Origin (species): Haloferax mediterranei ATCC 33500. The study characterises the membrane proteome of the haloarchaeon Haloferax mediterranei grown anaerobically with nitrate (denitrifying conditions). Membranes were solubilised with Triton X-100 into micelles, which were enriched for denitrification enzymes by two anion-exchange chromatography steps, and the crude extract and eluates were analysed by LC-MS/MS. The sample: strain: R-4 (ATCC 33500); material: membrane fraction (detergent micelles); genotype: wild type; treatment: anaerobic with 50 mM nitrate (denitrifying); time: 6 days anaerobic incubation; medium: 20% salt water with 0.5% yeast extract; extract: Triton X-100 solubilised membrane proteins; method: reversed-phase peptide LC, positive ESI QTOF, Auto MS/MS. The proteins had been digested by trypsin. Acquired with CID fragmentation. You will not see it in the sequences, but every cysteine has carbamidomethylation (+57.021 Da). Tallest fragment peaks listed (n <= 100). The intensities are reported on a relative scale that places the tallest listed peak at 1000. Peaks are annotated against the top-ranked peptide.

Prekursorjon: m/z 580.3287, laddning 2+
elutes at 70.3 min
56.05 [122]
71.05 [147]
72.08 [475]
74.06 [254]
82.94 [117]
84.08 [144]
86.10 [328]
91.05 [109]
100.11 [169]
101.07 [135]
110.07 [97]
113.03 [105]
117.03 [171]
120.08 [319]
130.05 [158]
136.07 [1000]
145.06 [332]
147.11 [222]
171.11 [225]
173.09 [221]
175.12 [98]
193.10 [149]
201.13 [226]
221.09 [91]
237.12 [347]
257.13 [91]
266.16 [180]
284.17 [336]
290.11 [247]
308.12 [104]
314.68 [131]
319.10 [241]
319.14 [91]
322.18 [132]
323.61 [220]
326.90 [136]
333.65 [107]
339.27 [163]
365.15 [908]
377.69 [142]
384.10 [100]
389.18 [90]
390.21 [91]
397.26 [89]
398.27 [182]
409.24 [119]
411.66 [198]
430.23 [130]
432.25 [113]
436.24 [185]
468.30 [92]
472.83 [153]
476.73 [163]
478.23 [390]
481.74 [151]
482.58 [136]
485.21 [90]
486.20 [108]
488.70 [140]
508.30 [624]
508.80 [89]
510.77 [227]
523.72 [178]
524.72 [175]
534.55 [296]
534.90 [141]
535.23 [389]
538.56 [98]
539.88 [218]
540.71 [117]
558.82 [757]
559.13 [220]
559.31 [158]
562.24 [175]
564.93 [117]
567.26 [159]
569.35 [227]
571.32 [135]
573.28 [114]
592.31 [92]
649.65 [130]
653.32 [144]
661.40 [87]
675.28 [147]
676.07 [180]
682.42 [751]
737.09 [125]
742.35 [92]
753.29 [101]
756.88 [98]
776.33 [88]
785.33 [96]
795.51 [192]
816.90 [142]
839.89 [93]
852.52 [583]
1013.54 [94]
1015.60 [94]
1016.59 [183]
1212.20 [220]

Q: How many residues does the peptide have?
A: The peptide has 10 residues.

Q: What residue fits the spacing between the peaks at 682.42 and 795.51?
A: Delta = 113.09; match: leucine or isoleucine (L/I) (residue mass 113.08).

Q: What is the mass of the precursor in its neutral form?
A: 1158.643 Da, the result of (m/z minus 1.00728) times 2.

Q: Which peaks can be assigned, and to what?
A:
- y1 +K, 147.11
- y2 +H, 284.17
- y3 +I, 397.26
- y4 +A, 468.30
- y6 +LT, 682.42
- y7 +I, 795.51
- y8 +G, 852.52
- y9 +Y, 1015.60
- y9^2+, 508.30
- b1 +(+43.01)-T, 145.06
- b2 +Y, 308.12
- b3 +G, 365.15
- b4 +I, 478.23
- b9, 1013.54
- b2-H2O, 290.11
- precursor-H2O^2+, 571.32
- T immonium, 74.06
- K-NH3 immonium, 84.08
- L/I immonium, 86.10
- Y immonium, 136.07

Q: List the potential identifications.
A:
  (+43.01)-TYGILTAIHK, probability 0.90

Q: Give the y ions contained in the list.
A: y1, y2, y3, y4, y6, y7, y8 and y9.

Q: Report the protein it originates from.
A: A-type ATP synthase subunit A (atpA, I3R1D1), residues 522 to 531.

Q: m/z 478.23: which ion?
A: It is b4 at m/z 478.23: the first 4 residues (TYGI), charge 1+.

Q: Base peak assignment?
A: Identity of m/z 136.07: Y immonium - the immonium ion of tyrosine.